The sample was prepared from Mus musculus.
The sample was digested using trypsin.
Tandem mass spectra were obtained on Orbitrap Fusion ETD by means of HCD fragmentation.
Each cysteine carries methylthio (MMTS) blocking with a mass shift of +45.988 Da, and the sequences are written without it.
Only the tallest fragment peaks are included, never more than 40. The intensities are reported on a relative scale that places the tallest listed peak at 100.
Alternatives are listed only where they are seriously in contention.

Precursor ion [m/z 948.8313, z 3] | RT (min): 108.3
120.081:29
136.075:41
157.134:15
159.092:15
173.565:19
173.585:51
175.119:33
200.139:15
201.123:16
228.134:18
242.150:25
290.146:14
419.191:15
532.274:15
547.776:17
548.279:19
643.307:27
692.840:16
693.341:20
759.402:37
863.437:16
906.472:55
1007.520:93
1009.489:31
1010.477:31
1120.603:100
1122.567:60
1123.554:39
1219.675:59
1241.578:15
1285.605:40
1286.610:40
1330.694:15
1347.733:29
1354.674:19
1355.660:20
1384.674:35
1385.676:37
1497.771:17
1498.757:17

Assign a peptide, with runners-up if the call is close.
- AINNEMAHQLYVLQVLTFNLLEDR (confident)

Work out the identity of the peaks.
ion	m/z
y9	1120.603
y8	1007.520
y10	1219.675
y7	906.472
imm. Y	136.075
b11 isotope	1286.610
b11	1285.605
y6	759.402
b12 isotope	1385.676
b12	1384.674
y1	175.119
y11	1347.733
imm. F	120.081
b11++	643.307
int(QL)	242.150
b12++ isotope	693.341
int(IN)	228.134
b13	1497.771
b12++	692.840
y22++	1330.694
y3	419.191
y4	532.274
int(IN-CO)	200.139
a2	157.134
y2	290.146

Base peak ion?
m/z 1120.603 is y9: the last 9 residues (LTFNLLEDR), charge 1+.

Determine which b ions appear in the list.
b11, b12 and b13.

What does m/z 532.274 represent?
m/z 532.274 is identified as y4, representing the last 4 residues (LEDR), charge 1+.